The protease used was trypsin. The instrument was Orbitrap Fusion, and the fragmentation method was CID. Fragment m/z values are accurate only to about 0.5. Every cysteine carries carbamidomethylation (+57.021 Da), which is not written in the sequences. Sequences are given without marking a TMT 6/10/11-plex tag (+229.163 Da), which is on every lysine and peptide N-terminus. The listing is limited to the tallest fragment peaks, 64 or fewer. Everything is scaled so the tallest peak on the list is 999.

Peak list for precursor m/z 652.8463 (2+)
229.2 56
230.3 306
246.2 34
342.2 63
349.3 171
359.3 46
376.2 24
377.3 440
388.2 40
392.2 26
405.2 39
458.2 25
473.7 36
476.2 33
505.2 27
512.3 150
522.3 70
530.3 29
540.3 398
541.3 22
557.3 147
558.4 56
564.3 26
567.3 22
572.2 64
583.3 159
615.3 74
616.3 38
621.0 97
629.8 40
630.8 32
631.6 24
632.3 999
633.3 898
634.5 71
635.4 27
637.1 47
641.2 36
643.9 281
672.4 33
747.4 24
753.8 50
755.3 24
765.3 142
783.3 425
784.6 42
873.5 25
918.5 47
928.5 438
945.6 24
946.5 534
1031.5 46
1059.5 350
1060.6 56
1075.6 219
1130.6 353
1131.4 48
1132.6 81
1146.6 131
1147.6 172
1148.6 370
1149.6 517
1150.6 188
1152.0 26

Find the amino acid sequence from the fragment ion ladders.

The precursor ion at m/z 652.8463 carries charge 2+, so its neutral mass is 1303.678 Da.

Starting from water plus a proton (19.018), the y series reads from the C-terminus:
y2 246.2: +227.2 = tentatively A + R, or L/I + N, or Q + V, order unknown
y3 359.3: +113.1 = L/I
y 765.3: +406.0 = an open gap
y 928.5: +163.2 = Y
MH+ - last y ion: 376.2 = F with the terminal +229.16

Take a proton (1.007) as the start and read the b series from the N-terminus:
b1 377.3: +376.3 = F with the terminal +229.16
b2 540.3: +163.0 = Y
b4 783.3: +243.0 = tentatively D + Q, or E + N, or G + W, or R + S, order unknown
b5 946.5: +163.2 = Y
b6 1059.5: +113.0 = L/I
b7 1130.6: +71.1 = A
Gap between the last b ion and the whole peptide (MH+, less water): 156.1 = R

Combined: FY(243.0 Da)YLAR. These steps give only the mass of each gap. L is written for L/I.

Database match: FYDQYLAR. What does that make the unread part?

243.0 Da is DQ, whose residues add up to 243.086.
The peptide's calculated mass is 1303.676 Da.

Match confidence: 99%
Identified fragments: y2 = 246.2 | y3 = 359.3 | y6 = 765.3 | y7 = 928.5 | b1 = 377.3 | b2 = 540.3 | b4 = 783.3 | b5 = 946.5 | b6 = 1059.5 | b7 = 1130.6 | y3-NH3 = 342.2 | y4-NH3 = 505.2 | y6-H2O = 747.4 | a1 = 349.3 | a2 = 512.3 | a6 = 1031.5 | prec-H2O²⁺ = 643.9 | b2 iso1 = 541.3 | b6 iso1 = 1060.6 | b7 iso1 = 1131.4